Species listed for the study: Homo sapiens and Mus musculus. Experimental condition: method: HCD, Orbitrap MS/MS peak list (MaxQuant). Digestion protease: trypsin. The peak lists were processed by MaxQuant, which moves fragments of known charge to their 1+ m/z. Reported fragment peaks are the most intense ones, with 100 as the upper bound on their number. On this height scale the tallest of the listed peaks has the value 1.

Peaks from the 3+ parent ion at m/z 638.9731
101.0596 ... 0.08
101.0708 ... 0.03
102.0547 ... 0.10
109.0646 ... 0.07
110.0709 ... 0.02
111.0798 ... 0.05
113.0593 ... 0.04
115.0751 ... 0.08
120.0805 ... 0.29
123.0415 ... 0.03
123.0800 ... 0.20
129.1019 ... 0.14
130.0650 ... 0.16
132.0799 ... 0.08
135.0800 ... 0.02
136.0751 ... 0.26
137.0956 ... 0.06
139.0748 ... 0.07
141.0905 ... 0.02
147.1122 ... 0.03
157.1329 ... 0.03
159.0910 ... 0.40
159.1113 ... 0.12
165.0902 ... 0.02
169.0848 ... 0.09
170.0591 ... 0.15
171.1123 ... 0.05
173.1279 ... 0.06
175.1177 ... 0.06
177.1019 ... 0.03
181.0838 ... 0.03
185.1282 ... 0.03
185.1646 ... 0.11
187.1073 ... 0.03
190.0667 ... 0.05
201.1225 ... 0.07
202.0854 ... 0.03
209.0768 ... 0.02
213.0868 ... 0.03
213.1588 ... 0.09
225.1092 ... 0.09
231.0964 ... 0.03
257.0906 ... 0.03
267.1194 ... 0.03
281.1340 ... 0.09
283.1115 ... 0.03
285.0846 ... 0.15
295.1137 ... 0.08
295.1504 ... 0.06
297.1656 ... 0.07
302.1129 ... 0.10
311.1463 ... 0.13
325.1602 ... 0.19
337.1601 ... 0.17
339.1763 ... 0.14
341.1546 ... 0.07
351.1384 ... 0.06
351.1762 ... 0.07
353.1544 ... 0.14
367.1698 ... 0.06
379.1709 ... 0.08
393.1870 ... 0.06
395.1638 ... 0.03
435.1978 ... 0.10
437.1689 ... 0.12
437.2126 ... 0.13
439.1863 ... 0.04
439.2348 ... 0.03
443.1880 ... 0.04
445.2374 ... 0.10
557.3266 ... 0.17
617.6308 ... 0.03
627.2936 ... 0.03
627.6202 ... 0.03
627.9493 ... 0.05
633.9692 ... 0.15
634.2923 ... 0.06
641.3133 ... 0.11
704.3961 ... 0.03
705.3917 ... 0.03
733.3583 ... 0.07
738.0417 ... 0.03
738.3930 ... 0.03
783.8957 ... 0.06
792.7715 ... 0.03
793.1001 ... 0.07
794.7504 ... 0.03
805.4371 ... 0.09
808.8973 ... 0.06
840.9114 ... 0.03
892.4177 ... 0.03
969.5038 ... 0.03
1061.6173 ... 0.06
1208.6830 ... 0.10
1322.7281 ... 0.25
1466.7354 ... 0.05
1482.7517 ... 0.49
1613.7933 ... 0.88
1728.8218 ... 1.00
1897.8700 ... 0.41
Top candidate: WDMC[Carbamidomethyl]NFLVNLQYRR
Confidence: confident, 98%
Theoretical neutral mass: 1913.9029 Da | Mass error: -2.8 ppm | Share of listed intensity explained: 38% | Backbone bonds with an ion: 7 of 13 | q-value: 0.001
What each peak is: 101.0708 = immonium Q; 120.0805 = immonium F; 136.0751 = immonium Y; 159.0910 = immonium W; 175.1177 = y1; 302.1129 = b2; 1061.6173 = y8; 1208.6830 = y9; 1322.7281 = y10; 1482.7517 = y11; 1613.7933 = y12; 1728.8218 = y13